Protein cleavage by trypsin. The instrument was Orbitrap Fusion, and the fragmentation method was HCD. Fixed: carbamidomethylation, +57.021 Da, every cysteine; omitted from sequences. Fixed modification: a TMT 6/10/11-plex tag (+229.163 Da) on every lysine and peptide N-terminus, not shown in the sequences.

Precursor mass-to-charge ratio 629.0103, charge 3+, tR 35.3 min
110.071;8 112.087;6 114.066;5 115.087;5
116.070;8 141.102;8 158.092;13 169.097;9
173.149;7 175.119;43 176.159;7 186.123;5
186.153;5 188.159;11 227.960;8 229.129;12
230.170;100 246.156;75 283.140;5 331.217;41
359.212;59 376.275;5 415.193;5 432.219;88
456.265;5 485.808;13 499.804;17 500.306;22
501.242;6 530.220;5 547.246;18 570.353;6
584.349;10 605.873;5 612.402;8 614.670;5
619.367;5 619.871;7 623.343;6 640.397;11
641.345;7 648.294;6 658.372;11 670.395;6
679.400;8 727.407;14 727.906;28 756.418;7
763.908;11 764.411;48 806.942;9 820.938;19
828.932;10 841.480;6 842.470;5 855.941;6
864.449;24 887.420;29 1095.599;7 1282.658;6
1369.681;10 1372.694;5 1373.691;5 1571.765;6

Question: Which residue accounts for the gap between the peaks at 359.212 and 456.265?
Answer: The match is proline (P): gap 97.053, residue mass 97.053.

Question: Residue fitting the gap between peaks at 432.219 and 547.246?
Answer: They sit 115.027 apart, and that matches asparagine (N) with deamidation (residue mass 115.027).

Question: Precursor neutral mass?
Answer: Evaluating 3 × (m/z − 1.00728) gives 1884.009 Da.

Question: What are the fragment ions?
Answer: 175.119 -> y1 | 246.156 -> y2 | 432.219 -> y4 | 547.246 -> y5 | 648.294 -> y6 | 887.420 -> y9 | 763.908 -> y13^2+ | 359.212 -> b1 | 456.265 -> b2 | 641.345 -> b4 | 499.804 -> b5^2+ | 619.367 -> b8^2+ | 727.407 -> b10^2+ | 158.092 -> y1-NH3 | 229.129 -> y2-NH3 | 415.193 -> y4-NH3 | 530.220 -> y5-NH3 | 331.217 -> a1 | 141.102 -> int. PA-CO | 169.097 -> int. PA | 283.140 -> int. PAN | 640.397 -> int. PANK | 112.087 -> imm(R-NH3) | 230.170 -> whole tag

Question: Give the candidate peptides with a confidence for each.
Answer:
  EPANKPAATN(+0.98)GEAR (prob. 99%)

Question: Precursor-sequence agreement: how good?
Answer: Compared with the calculated m/z (629.0108), the error amounts to -0.9 ppm.

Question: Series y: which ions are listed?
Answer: y1, y2, y4, y5, y6, y9 and y13.

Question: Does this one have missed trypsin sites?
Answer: None were missed.